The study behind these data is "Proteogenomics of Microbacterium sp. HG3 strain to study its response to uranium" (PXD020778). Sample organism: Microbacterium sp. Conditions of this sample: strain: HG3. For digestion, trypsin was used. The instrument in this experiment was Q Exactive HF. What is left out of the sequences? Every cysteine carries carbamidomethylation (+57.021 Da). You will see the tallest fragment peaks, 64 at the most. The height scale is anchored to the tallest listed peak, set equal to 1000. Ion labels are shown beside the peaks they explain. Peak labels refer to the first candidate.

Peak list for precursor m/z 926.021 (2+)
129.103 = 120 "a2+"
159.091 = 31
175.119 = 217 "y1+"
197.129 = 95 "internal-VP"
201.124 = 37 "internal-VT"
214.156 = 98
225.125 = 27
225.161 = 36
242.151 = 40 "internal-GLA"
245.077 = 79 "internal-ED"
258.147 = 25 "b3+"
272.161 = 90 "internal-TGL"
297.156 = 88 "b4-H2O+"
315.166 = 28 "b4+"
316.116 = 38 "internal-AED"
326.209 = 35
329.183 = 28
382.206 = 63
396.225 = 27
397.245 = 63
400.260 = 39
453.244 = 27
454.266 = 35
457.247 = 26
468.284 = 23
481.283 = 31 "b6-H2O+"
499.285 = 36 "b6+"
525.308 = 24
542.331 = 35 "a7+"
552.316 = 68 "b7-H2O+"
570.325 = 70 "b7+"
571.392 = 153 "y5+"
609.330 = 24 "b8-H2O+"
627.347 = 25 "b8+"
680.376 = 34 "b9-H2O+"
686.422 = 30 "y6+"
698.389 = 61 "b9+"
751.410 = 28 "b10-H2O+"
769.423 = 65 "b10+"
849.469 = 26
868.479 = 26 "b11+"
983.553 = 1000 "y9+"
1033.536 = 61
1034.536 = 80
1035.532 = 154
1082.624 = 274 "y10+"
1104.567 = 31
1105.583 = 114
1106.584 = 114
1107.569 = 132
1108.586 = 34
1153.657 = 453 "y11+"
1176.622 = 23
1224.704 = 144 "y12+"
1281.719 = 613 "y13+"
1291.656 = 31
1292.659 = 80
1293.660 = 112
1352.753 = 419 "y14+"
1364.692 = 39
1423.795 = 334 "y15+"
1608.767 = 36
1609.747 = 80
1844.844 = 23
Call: GVTGLAAGAAVPAEDIALVR [moderate, 75%]; else GVTGLAAGAAVPAEDLALVR [very weak, 25%]